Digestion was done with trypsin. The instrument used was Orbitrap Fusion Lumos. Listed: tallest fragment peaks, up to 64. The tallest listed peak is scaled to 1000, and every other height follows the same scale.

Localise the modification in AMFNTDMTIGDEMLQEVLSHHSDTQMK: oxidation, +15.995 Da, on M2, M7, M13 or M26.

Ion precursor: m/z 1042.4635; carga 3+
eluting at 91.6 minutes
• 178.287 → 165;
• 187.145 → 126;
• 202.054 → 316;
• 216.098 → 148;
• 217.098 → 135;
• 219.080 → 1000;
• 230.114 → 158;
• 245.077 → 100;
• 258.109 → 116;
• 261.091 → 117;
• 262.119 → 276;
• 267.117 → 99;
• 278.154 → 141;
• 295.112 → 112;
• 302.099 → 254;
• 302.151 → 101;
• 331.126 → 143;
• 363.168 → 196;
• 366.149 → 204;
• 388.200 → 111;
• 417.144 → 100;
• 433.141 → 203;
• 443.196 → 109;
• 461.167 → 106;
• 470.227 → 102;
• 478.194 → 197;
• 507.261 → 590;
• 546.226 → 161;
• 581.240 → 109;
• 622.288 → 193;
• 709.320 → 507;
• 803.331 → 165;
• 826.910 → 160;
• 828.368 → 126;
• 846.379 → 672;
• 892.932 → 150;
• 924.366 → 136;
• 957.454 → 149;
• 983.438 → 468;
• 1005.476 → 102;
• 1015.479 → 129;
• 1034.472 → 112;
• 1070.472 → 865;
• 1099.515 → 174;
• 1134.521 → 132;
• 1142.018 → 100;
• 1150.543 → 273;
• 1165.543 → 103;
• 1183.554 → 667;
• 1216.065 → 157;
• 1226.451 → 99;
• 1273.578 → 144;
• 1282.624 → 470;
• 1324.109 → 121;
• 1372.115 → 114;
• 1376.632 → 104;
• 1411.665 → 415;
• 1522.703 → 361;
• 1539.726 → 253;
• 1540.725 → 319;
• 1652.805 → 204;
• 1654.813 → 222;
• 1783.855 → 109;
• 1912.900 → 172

M2 fits b2 at 219.080, b3 at 366.149 and b5 at 581.240; the alternative, M7, fails to. The ion evidence from b2 at 219.080, b3 at 366.149 and y19^2 at 1099.515 matches a modified M2 and not a modification on M13. The ions b2 at 219.080, y7 at 846.379 and y9 at 1070.472 fit M2 and not M26. The modification is on M2: AM[Oxidation]FNTDMTIGDEMLQEVLSHHSDTQMK.

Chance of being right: 0.99
Fragment matches: {"219.080": "b2", "1070.472": "y9", "846.379": "y7", "1183.554": "y10", "507.261": "y4", "709.320": "y6", "1282.624": "y11", "983.438": "y8", "1411.665": "y12", "1522.703": "y13-NH3", "1540.725": "y13 isotope", "262.119": "FN internal", "302.099": "GDE internal", "1539.726": "y13", "366.149": "b3", "1652.805": "y14", "433.141": "GDEM internal", "478.194": "FNTD internal", "363.168": "FNT internal", "622.288": "y5", "1099.515": "y19^2", "1912.900": "y16", "826.910": "y14^2", "230.114": "TQ internal", "216.098": "NT internal", "331.126": "NTD internal", "278.154": "y2", "828.368": "y7-H2O", "261.091": "EM internal", "258.109": "QE internal", "1372.115": "y24-NH3^2", "295.112": "M[Oxidation]F internal", "388.200": "y3-H2O", "581.240": "b5", "1783.855": "y15", "1165.543": "y10-H2O", "302.151": "b3-CH4SO", "245.077": "DE internal", "267.117": "M[Oxidation]F-CO internal"}